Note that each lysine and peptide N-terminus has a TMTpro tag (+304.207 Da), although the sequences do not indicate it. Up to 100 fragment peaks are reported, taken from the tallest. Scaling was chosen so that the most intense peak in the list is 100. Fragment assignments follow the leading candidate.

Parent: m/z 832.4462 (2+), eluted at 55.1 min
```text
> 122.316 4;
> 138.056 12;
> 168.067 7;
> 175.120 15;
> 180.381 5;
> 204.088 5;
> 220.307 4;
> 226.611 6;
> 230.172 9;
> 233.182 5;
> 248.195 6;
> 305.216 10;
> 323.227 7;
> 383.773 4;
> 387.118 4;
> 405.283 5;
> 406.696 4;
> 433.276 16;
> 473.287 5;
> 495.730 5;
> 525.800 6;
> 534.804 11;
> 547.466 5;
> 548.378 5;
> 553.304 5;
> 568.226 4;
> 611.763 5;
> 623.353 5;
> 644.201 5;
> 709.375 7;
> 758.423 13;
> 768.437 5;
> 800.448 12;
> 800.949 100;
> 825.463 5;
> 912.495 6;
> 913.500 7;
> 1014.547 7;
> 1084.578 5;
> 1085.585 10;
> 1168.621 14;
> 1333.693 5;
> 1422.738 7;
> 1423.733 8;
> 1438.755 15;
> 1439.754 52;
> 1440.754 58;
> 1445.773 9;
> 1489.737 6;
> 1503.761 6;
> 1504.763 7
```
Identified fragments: 175.120 -> y1, 473.287 -> y5, 768.437 -> y8, 825.463 -> y9, 912.495 -> y10, 1084.578 -> y12, 433.276 -> b1, 405.283 -> a1, 623.353 -> a3, 800.448 -> precursor-CH4SO^2, 305.216 -> tag ion
Putative peptide: QM[Oxidation]ATSGPPTAGGLR
Conf.: probable, 90%
PTMs: oxidation on M2
Elemental formula: C63[13C]7H119N19[15N]2O23S
Precursor error: +5.7 ppm
Share of listed intensity explained: 16%
Cleavages seen: 7 of 13
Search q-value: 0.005
Species: Mus musculus
Neutral mass: 1662.878 Da
Residues whose order the peaks leave open: A3-T4, P7-T9, A10-L13

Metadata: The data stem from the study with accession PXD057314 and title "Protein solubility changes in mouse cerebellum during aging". Sample source (organism): Mus musculus. Sample conditions: run type: fraction series; material: cerebellum; fraction: 64. Digestion protease: trypsin. Fragment spectra were generated by HCD and measured on Orbitrap Exploris 480.